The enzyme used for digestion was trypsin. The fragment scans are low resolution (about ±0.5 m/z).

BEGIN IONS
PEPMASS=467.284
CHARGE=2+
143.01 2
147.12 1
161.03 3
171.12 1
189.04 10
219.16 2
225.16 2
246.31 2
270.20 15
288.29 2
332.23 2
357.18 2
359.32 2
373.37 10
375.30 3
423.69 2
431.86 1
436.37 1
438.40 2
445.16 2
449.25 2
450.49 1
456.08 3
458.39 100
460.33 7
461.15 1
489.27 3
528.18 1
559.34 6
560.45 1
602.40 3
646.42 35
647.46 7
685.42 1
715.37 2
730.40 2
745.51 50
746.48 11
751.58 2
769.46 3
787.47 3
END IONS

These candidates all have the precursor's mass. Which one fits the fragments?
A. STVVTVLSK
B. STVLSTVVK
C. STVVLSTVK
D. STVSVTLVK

D
Matches among the b and y ions: 8 for A, 9 for B, 9 for C and 13 for D.

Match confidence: very high
Ion assignments:
- y4, 460.33
- y5, 559.34
- y6, 646.42
- y7, 745.51
- y7++, 373.37
- b2, 189.04
- b3, 288.29
- b4, 375.30
- b8, 787.47
- b3-H2O, 270.20
- b4-H2O, 357.18
- b8-H2O, 769.46
- a2, 161.03
- prec-H2O++, 458.39
- y4 isotope, 461.15
- y5 isotope, 560.45
- y6 isotope, 647.46
- y7 isotope, 746.48